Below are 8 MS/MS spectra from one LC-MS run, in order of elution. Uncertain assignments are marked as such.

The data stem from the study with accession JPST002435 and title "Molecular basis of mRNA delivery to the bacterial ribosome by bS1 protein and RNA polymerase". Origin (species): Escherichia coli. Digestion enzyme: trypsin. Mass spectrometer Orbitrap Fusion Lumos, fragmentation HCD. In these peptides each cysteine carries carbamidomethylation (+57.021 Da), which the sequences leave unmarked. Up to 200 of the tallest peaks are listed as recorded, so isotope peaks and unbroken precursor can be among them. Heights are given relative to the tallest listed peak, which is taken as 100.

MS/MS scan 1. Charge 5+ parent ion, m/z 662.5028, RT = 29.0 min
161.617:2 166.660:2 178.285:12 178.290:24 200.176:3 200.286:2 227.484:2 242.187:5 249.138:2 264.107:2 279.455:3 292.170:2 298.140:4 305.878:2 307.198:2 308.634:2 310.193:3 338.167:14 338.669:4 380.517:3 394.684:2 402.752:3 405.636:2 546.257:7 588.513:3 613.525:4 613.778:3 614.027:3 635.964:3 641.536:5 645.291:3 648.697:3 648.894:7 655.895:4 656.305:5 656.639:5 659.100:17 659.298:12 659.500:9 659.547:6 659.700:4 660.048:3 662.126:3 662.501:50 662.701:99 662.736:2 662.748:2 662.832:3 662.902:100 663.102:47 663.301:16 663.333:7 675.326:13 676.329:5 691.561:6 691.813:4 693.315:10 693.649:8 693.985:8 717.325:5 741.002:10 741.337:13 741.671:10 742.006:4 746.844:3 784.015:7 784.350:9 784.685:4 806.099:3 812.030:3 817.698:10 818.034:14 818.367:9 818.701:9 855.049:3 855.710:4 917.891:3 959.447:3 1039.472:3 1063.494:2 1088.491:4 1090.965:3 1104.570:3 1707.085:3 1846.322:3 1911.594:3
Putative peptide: APEFTPSQTEE[Methyl]GDLHYGHGEAGTHAPGMSQR
Match confidence: outside chance, 30%
Not ruled out: APEFTPSQTE[Methyl]EGDLHYGHGEAGTHAPGMSQR (outside chance, 10%); another sequence or form (uncertain, 60%)
The fragments leave the site open.
Peaks accounted for (top candidate):
mz,ion
675.326,y6
338.167,y6(2+)
746.844,y15(2+)
635.964,y18(3+)
1039.472,y20(2+)
693.315,y20(3+)
741.002,y21(3+)
784.015,y22(3+)
817.698,y23(3+)
298.140,b3
546.257,b5
959.447,b9
1088.491,b10
855.049,b24(3+)
659.100,precursor-NH3(5+)
662.501,precursor(5+)
338.669,y6(2+)+i
659.298,precursor-NH3(5+)+i
659.500,precursor-NH3(5+)+2i
659.700,precursor-NH3(5+)+3i
662.701,precursor(5+)+i
676.329,y6+i
693.649,y20(3+)+i
693.985,y20(3+)+2i
741.337,y21(3+)+i
741.671,y21(3+)+2i
742.006,y21(3+)+3i
784.350,y22(3+)+i
784.685,y22(3+)+2i
818.034,y23(3+)+i
818.367,y23(3+)+2i
818.701,y23(3+)+3i

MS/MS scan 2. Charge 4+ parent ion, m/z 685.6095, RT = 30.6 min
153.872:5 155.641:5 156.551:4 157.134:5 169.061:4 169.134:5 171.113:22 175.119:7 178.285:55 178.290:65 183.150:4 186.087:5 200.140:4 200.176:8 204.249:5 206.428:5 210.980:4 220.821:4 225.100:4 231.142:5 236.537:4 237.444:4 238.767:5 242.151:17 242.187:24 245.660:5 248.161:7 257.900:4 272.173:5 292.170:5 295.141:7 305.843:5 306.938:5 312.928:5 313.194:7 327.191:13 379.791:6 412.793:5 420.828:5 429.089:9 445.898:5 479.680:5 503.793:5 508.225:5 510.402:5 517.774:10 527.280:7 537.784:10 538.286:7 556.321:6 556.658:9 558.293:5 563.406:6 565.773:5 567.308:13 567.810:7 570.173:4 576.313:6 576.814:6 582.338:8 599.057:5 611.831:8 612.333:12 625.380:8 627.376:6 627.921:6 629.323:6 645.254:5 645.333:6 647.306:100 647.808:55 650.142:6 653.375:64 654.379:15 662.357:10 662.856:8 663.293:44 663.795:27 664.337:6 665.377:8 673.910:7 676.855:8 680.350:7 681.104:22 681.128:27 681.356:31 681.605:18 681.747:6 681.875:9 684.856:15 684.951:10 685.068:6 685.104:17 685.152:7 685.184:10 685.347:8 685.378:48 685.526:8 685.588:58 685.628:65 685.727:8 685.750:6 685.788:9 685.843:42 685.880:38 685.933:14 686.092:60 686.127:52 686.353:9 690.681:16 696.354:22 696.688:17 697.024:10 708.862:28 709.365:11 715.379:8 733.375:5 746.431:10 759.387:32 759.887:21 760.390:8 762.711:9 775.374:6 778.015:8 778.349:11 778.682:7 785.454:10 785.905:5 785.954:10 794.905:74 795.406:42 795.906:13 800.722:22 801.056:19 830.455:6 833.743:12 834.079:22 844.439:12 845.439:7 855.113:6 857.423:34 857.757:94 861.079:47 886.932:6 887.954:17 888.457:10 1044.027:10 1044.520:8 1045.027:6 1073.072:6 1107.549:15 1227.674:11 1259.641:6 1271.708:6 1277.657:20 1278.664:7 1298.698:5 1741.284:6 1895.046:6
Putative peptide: unidentified

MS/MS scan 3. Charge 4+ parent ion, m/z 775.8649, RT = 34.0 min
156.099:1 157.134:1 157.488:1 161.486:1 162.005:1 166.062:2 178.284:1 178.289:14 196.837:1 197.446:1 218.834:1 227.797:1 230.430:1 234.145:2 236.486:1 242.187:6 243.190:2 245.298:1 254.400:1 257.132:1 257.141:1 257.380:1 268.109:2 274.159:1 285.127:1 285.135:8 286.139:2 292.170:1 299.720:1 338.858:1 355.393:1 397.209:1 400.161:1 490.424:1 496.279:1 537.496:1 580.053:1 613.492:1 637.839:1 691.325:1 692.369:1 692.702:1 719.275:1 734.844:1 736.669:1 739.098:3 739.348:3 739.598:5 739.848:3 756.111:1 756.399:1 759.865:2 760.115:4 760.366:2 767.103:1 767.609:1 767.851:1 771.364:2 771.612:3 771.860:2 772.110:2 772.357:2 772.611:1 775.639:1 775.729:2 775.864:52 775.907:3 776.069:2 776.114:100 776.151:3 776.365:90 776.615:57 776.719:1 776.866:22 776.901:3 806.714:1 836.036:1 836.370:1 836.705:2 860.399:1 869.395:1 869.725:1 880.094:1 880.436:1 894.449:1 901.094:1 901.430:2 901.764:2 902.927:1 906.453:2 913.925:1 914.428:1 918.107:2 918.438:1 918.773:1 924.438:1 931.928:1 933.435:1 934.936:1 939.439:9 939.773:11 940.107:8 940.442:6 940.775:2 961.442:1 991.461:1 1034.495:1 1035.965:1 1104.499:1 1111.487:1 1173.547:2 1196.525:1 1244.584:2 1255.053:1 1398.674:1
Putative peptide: FHN[Deamidated]GNLPLHENGM[Oxidation]QIHAYNGDEVVYSK
Match confidence: uncertain, 60%
Not ruled out: FHNGNLPLHEN[Deamidated]GM[Oxidation]QIHAYNGDEVVYSK (outside chance, 20%); another sequence or form (outside chance, 20%)
The fragments leave the site open.
Peaks accounted for (top candidate):
mz,ion
234.145,y2
397.209,y3
496.279,y4
1173.547,y10
1244.584,y11
691.325,y12(2+)
913.925,y16(2+)
901.094,y24(3+)
939.439,y25(3+)
739.098,y26(4+)
285.135,b2
400.161,b3
894.449,b8
860.399,b15(2+)
836.036,b22(3+)
739.348,y13-NH3(2+)
257.141,a2
759.865,precursor-CH4SO(4+)
771.364,precursor-H2O(4+)
771.612,precursor-NH3(4+)
775.864,precursor(4+)
286.139,b2+i
739.848,y13-NH3(2+)+i
760.115,precursor-CH4SO(4+)+i
760.366,precursor-CH4SO(4+)+2i
771.860,precursor-NH3(4+)+i
772.110,precursor-NH3(4+)+2i
772.357,precursor-NH3(4+)+3i
776.114,precursor(4+)+i
776.365,precursor(4+)+2i
776.615,precursor(4+)+3i
836.370,b22(3+)+i
836.705,b22(3+)+2i
901.430,y24(3+)+i
901.764,y24(3+)+2i
914.428,y16(2+)+i
939.773,y25(3+)+i
940.107,y25(3+)+2i
940.442,y25(3+)+3i

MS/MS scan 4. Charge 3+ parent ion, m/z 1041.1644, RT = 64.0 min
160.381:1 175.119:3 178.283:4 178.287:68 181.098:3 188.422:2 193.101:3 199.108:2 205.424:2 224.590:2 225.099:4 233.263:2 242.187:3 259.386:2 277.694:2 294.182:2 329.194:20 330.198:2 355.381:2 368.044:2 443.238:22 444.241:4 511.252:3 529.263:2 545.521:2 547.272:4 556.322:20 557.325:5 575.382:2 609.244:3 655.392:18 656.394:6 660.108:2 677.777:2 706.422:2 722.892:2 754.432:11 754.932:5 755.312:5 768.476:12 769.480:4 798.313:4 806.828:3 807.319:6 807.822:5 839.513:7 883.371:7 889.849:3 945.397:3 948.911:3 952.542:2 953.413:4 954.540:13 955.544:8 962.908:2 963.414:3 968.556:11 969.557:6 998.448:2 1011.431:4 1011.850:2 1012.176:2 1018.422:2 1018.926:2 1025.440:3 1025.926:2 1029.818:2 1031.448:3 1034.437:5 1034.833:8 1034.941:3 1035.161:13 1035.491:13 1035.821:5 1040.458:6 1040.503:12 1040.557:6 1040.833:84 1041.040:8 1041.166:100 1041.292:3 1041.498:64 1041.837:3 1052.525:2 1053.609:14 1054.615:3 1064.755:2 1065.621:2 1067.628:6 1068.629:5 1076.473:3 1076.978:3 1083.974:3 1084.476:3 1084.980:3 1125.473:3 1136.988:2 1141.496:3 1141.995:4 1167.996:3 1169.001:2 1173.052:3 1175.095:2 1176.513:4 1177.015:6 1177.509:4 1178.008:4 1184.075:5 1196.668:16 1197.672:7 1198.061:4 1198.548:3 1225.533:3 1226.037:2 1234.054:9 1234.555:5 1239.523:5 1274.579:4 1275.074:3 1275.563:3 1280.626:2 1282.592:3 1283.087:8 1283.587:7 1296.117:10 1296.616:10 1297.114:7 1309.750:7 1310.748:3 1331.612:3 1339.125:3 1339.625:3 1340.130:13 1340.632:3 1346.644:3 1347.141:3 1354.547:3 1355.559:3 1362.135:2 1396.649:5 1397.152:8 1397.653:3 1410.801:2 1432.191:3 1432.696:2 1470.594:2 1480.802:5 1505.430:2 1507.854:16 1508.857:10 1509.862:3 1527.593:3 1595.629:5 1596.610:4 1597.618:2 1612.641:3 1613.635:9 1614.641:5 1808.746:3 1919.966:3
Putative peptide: SHWSEQQQNNDNGSP[Oxidation]TLEVDALVLNPGR
Match confidence: favoured, 70%
Not ruled out: another sequence or form (outside chance, 30%)
Peaks accounted for:
mz,ion
175.119,y1
329.194,y3
443.238,y4
556.322,y5
655.392,y6
768.476,y7
839.513,y8
954.540,y9
1053.609,y10
1184.075,y22(2+)
225.099,b2
755.312,b6
883.371,b7
1011.431,b8
1125.473,b9
1239.523,b10
1354.547,b11
677.777,b11(2+)
1612.641,b14
806.828,b14(2+)
1234.054,b22(2+)
1340.130,b24(2+)
609.244,b5-H2O
1595.629,b14-NH3
798.313,b14-NH3(2+)
1025.926,b18-H2O(2+)
1225.533,b22-NH3(2+)
1274.579,b23-H2O(2+)
1331.612,b24-NH3(2+)
1041.166,precursor(3+)
330.198,y3+i
444.241,y4+i
557.325,y5+i
656.394,y6+i
769.480,y7+i
955.544,y9+i
1041.498,precursor(3+)+i
1041.837,precursor(3+)+2i
1054.615,y10+i
1226.037,b22-NH3(2+)+i
1234.555,b22(2+)+i
1275.074,b23-H2O(2+)+i
1340.632,b24(2+)+i
1355.559,b11+i

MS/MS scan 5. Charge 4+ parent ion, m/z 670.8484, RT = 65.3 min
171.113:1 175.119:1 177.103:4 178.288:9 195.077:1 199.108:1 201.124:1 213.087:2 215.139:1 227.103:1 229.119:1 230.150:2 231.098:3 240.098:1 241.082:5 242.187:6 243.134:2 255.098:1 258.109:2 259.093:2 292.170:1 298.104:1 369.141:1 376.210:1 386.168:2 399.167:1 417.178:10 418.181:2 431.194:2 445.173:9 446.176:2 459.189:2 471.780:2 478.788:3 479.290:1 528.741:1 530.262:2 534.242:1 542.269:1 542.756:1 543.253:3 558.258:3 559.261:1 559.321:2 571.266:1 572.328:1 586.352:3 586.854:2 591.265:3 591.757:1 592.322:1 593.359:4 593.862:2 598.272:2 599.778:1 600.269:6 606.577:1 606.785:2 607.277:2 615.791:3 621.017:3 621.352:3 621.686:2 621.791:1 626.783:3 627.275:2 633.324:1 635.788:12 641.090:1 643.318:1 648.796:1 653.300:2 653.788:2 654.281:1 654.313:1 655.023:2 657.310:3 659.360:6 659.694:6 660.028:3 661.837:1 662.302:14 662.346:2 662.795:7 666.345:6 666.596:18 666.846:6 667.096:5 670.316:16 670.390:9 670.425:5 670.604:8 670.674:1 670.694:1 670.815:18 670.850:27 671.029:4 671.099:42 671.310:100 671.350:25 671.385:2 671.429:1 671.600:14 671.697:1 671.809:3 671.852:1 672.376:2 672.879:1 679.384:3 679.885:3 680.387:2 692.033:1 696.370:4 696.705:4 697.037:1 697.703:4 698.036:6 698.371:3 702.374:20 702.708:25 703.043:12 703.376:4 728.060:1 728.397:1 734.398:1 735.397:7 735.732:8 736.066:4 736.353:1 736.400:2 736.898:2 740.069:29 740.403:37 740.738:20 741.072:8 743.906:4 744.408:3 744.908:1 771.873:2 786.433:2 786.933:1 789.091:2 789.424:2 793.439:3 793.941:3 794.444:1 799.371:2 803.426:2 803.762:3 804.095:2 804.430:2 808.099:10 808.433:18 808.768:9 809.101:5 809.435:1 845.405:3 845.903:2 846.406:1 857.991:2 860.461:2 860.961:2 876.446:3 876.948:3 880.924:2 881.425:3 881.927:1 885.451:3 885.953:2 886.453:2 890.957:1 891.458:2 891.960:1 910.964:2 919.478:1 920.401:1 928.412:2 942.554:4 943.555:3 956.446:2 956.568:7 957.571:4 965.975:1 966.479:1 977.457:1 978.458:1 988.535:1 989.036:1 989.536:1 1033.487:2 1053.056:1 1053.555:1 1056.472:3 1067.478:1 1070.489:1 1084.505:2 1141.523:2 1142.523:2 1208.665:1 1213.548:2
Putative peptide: EEGFIEDFKVEGDTKPE[Methyl]LELTLK
Match confidence: uncertain, 40%
Not ruled out: EEGFIEDFKVEGDTKPELE[Methyl]LTLK (outside chance, 30%); EEGFIEDFKVEGD[Methyl]TKPELELTLK (outside chance, 5%); EEGFIEDFKVEGDTK[Methyl]PELELTLK (outside chance, 5%); another sequence or form (outside chance, 20%)
The fragments leave the site open.
Peaks accounted for (top candidate):
mz,ion
956.568,y8
478.788,y8(2+)
593.359,y10(2+)
679.384,y12(2+)
743.906,y13(2+)
793.439,y14(2+)
621.017,y16(3+)
988.535,y17(2+)
659.360,y17(3+)
1053.056,y18(2+)
702.374,y18(3+)
740.069,y19(3+)
789.091,y20(3+)
808.099,y21(3+)
259.093,b2
736.353,b19(3+)
242.187,y2-H2O
586.352,y5-NH3
735.397,y13-NH3(2+)
241.082,b2-H2O
298.104,b3-H2O
445.173,b4-H2O
558.258,b5-H2O
653.300,b11-H2O(2+)
231.098,a2
666.345,precursor-H2O(4+)
666.596,precursor-NH3(4+)
670.850,precursor(4+)
201.124,VE-CO internal
215.139,LT internal
229.119,VE internal
230.150,TK internal
243.134,IE internal
446.176,b4-H2O+i
479.290,y8(2+)+i
559.261,b5-H2O+i
593.862,y10(2+)+i
621.352,y16(3+)+i
621.686,y16(3+)+2i
659.694,y17(3+)+i
660.028,y17(3+)+2i
666.846,precursor-NH3(4+)+i
667.096,precursor-NH3(4+)+2i
671.099,precursor(4+)+i
671.350,precursor(4+)+2i
671.600,precursor(4+)+3i
679.885,y12(2+)+i
680.387,y12(2+)+2i
702.708,y18(3+)+i
703.043,y18(3+)+2i
703.376,y18(3+)+3i
740.403,y19(3+)+i
740.738,y19(3+)+2i
741.072,y19(3+)+3i
744.408,y13(2+)+i
744.908,y13(2+)+2i
789.424,y20(3+)+i
793.941,y14(2+)+i
794.444,y14(2+)+2i
808.433,y21(3+)+i
808.768,y21(3+)+2i
809.101,y21(3+)+3i
957.571,y8+i
989.036,y17(2+)+i
989.536,y17(2+)+2i
1053.555,y18(2+)+i

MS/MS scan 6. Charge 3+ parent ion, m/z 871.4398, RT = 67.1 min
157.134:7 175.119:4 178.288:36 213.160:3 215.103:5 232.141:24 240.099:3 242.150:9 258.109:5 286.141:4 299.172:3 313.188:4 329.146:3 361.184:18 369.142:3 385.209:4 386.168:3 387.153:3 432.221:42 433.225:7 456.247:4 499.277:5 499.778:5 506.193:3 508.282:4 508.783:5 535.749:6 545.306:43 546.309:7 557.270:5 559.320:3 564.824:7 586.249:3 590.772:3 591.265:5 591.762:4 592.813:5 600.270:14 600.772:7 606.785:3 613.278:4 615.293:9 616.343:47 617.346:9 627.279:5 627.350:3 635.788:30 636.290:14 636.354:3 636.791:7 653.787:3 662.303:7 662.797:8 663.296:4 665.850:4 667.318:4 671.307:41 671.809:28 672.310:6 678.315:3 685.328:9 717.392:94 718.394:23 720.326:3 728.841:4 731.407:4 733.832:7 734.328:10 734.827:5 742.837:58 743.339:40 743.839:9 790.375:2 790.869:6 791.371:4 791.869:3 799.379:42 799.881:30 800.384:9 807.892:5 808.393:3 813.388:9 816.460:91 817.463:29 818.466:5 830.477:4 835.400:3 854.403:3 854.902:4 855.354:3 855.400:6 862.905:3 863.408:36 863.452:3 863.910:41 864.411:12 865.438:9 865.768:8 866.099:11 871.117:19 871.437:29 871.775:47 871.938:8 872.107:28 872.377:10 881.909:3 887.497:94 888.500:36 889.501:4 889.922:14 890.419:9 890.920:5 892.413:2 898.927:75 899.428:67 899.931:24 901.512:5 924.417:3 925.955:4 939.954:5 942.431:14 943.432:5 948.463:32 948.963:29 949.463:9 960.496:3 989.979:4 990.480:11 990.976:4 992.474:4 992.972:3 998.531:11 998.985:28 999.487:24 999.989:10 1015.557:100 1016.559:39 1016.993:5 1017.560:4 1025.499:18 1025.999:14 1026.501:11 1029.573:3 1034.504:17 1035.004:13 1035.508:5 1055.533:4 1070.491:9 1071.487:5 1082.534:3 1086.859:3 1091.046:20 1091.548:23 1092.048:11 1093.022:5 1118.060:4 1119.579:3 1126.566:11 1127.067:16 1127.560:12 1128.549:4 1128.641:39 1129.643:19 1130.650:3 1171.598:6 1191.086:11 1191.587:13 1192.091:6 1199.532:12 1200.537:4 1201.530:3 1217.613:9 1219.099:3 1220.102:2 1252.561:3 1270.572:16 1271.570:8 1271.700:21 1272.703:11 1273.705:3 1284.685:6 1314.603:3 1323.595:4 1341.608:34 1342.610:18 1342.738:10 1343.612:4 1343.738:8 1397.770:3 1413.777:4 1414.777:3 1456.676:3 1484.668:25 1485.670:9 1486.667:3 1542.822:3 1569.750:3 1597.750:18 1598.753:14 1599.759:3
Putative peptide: ERQE[Methyl]QQEQEAAE[Methyl]LQAVTAIAEGR
Match confidence: outside chance, 35%
Not ruled out: E[Methyl]RQEQQEQEAAE[Methyl]LQAVTAIAEGR (outside chance, 35%); ER[Methyl]QEQQEQEAAE[Methyl]LQAVTAIAEGR (outside chance, 15%)
The fragments leave the site open.
Peaks accounted for (top candidate):
mz,ion
175.119,y1
232.141,y2
361.184,y3
432.221,y4
545.306,y5
616.343,y6
717.392,y7
816.460,y8
887.497,y9
1015.557,y10
508.282,y10(2+)
1128.641,y11
564.824,y11(2+)
1271.700,y12
636.354,y12(2+)
1342.738,y13
1413.777,y14
1542.822,y15
557.270,b4
685.328,b5
813.388,b6
942.431,b7
1070.491,b8
535.749,b8(2+)
1199.532,b9
600.270,b9(2+)
1270.572,b10
635.788,b10(2+)
1341.608,b11
671.307,b11(2+)
1484.668,b12
742.837,b12(2+)
1597.750,b13
799.379,b13(2+)
863.408,b14(2+)
898.927,b15(2+)
948.463,b16(2+)
998.985,b17(2+)
1034.504,b18(2+)
1091.046,b19(2+)
1126.566,b20(2+)
1191.086,b21(2+)
998.531,y10-NH3
499.277,y10-H2O(2+)
627.350,y12-H2O(2+)
667.318,b5-H2O
924.417,b7-H2O
591.265,b9-H2O(2+)
1252.561,b10-H2O
627.279,b10-NH3(2+)
1323.595,b11-H2O
662.303,b11-H2O(2+)
662.797,b11-NH3(2+)
733.832,b12-H2O(2+)
734.328,b12-NH3(2+)
790.375,b13-H2O(2+)
790.869,b13-NH3(2+)
854.403,b14-H2O(2+)
854.902,b14-NH3(2+)
889.922,b15-H2O(2+)
939.954,b16-NH3(2+)
989.979,b17-H2O(2+)
990.480,b17-NH3(2+)
1025.499,b18-H2O(2+)
1082.534,b19-NH3(2+)
1118.060,b20-NH3(2+)
1456.676,a12
1569.750,a13
865.438,precursor-H2O(3+)
871.437,precursor(3+)
215.103,AE[Methyl] internal
240.099,QE-H2O internal
242.150,LQ internal
258.109,QE internal
286.141,AAE[Methyl] internal
299.172,QAV internal
313.188,LQA internal
329.146,QEA internal
369.142,EQE-H2O internal
385.209,E[Methyl]LQ internal
386.168,QQE internal
387.153,EQE internal
456.247,AE[Methyl]LQ internal
433.225,y4+i
499.778,y10-H2O(2+)+i
508.783,y10(2+)+i
546.309,y5+i
591.762,b9-H2O(2+)+i
600.772,b9(2+)+i
617.346,y6+i
636.290,b10(2+)+i
636.791,b10(2+)+2i
663.296,b11-NH3(2+)+i
671.809,b11(2+)+i
672.310,b11(2+)+2i
718.394,y7+i
734.827,b12-NH3(2+)+i
743.339,b12(2+)+i
743.839,b12(2+)+2i
791.371,b13-NH3(2+)+i
791.869,b13-NH3(2+)+2i
799.881,b13(2+)+i
800.384,b13(2+)+2i
817.463,y8+i
818.466,y8+2i
855.400,b14-NH3(2+)+i
863.910,b14(2+)+i
864.411,b14(2+)+2i
865.768,precursor-H2O(3+)+i
866.099,precursor-H2O(3+)+2i
871.775,precursor(3+)+i
872.107,precursor(3+)+2i
888.500,y9+i
889.501,y9+2i
890.419,b15-H2O(2+)+i
890.920,b15-H2O(2+)+2i
899.428,b15(2+)+i
899.931,b15(2+)+2i
943.432,b7+i
948.963,b16(2+)+i
949.463,b16(2+)+2i
990.976,b17-NH3(2+)+i
999.487,b17(2+)+i
999.989,b17(2+)+2i
1016.559,y10+i
1017.560,y10+2i
1025.999,b18-H2O(2+)+i
1026.501,b18-H2O(2+)+2i
1035.004,b18(2+)+i
1035.508,b18(2+)+2i
1071.487,b8+i
1091.548,b19(2+)+i
1092.048,b19(2+)+2i
1127.067,b20(2+)+i
1127.560,b20(2+)+2i
1129.643,y11+i
1130.650,y11+2i
1191.587,b21(2+)+i
1192.091,b21(2+)+2i
1200.537,b9+i
1201.530,b9+2i
1271.570,b10+i
1272.703,y12+i
1273.705,y12+2i
1342.610,b11+i
1343.612,b11+2i
1343.738,y13+i
1414.777,y14+i
1485.670,b12+i
1486.667,b12+2i
1598.753,b13+i
1599.759,b13+2i

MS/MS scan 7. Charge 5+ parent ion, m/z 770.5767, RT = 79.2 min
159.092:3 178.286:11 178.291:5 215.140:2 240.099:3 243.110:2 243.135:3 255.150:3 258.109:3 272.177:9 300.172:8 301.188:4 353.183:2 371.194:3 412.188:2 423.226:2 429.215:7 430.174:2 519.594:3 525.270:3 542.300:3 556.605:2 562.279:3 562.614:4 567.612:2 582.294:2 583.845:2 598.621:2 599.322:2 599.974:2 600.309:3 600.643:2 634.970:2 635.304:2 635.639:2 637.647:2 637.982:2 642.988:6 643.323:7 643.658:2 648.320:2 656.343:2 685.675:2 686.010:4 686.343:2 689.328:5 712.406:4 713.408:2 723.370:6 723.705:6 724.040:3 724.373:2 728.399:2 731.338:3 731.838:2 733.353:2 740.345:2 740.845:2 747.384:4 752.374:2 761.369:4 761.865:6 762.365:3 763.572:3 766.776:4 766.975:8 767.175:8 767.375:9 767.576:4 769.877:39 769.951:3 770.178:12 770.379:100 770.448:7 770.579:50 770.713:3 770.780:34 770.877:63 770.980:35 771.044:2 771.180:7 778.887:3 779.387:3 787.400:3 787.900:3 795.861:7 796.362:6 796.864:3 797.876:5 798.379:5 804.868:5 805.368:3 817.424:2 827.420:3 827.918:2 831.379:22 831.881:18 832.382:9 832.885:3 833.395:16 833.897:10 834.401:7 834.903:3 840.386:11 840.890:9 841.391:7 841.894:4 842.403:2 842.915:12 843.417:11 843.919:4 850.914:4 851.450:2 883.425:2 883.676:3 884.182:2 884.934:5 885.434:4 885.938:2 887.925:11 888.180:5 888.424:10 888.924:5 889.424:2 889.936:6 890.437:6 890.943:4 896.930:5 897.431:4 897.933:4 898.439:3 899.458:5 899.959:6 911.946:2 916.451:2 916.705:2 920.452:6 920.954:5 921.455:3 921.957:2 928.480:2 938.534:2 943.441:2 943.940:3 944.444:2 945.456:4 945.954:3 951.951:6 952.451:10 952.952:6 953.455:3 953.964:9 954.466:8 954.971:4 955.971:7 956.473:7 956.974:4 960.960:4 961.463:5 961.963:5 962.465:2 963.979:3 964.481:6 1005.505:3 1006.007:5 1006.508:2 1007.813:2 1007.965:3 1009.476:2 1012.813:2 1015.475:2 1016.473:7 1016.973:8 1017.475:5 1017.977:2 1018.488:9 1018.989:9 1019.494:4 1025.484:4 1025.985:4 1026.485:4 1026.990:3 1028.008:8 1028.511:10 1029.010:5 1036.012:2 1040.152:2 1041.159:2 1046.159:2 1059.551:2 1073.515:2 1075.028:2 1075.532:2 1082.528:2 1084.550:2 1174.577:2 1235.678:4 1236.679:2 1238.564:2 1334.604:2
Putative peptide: not identified

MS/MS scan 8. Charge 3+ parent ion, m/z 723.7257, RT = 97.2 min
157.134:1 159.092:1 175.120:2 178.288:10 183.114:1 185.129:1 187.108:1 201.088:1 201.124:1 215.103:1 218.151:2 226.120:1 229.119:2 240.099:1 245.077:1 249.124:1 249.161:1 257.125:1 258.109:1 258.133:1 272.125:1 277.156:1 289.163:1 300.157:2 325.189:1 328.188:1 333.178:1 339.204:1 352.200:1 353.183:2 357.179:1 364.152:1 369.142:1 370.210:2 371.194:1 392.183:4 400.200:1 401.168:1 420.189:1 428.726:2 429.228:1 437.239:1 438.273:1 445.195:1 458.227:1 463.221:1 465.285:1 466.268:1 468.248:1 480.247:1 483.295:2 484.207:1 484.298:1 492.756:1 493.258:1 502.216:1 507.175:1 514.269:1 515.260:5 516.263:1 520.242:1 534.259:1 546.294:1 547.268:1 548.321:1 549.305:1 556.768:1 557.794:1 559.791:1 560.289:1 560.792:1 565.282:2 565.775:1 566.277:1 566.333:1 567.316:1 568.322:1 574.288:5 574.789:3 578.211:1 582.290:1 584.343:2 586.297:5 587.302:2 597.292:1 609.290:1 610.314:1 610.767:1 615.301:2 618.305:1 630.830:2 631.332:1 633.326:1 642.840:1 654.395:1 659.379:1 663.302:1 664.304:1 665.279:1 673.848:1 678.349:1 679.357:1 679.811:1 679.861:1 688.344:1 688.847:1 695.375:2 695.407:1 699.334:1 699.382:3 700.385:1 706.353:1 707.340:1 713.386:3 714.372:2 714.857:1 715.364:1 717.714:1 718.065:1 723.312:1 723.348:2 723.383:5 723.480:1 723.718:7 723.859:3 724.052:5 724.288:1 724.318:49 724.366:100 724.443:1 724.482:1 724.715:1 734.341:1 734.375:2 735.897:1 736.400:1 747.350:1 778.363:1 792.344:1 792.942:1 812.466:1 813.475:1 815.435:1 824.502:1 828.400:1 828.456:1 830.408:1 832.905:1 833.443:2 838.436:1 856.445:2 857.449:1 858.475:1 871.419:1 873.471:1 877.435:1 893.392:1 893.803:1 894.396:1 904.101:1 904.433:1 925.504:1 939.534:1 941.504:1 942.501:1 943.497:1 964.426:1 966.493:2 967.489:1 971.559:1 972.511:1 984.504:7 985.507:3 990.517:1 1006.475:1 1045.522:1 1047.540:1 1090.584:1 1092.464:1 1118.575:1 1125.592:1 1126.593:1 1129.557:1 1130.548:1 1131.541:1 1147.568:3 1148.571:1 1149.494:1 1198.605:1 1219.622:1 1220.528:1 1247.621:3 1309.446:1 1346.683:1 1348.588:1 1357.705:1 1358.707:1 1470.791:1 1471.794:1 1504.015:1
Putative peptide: E[Methyl]AIFALAQIEQELIAPENR
Match confidence: probable, 85%
Not ruled out: another sequence or form (outside chance, 15%)
PTMs: methylation on E1
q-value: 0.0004
Peaks accounted for:
mz,ion
175.120,y1
289.163,y2
515.260,y4
258.133,y4(2+)
586.297,y5
699.382,y6
812.466,y7
941.504,y8
1198.605,y10
215.103,b2
328.188,b3
546.294,b5
659.379,b6
858.475,b8
971.559,b9
1357.705,b12
1470.791,b13
400.200,y3-H2O
187.108,a2
516.263,y4+i
587.302,y5+i
700.385,y6+i
813.475,y7+i
942.501,y8+i
943.497,y8+2i
1358.707,b12+i
1471.794,b13+i